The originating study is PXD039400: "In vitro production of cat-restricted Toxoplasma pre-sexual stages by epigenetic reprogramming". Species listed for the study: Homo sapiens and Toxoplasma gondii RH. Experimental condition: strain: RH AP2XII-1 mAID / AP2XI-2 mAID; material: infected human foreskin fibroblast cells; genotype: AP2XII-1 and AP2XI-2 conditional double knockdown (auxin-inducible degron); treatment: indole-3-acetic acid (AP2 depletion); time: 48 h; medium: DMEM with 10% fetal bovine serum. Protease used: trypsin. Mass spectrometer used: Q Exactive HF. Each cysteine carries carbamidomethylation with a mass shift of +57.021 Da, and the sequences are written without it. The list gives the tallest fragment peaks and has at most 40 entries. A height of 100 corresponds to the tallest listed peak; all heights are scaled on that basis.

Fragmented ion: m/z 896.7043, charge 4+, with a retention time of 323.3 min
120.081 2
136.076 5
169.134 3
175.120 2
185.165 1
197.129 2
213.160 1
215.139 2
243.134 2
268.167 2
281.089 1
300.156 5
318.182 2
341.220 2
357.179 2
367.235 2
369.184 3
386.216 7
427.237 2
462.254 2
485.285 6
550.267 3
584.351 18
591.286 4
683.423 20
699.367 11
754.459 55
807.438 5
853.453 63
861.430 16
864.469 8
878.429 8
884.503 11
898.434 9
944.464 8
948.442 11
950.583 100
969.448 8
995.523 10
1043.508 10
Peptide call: LEGIYGASAFVDNIFVHGYDSQSYPVAVVVPNR
Confidence in the match: probable
Competing matches: none close
Precursor error: +2.7 ppm
Matched intensity: 56%
Cleavages seen: 10 of 32
Protein: AMP-binding enzyme domain-containing protein (BN1205_094230, B6KA83)
Taxon: Toxoplasma gondii
Measured neutral mass: 3582.788 Da
Peak annotations:
120.081 2 imm. F
136.076 5 imm. Y
169.134 3 int PV-CO
175.120 2 y1
185.165 1 ?
197.129 2 int PV
213.160 1 ?
215.139 2 a2
243.134 2 b2
268.167 2 int PVA
281.089 1 ?
300.156 5 b3
318.182 2 int AFV
341.220 2 ?
357.179 2 ?
367.235 2 int PVAV
369.184 3 ?
386.216 7 y3
427.237 2 ?
462.254 2 ?
485.285 6 y4
550.267 3 ?
584.351 18 y5
591.286 4 ?
683.423 20 y6
699.367 11 ?
754.459 55 y7
807.438 5 ?
853.453 63 ?
861.430 16 ?
864.469 8 ?
878.429 8 ?
884.503 11 ?
898.434 9 ?
944.464 8 y17++
948.442 11 ?
950.583 100 y9
969.448 8 ?
995.523 10 ?
1043.508 10 ?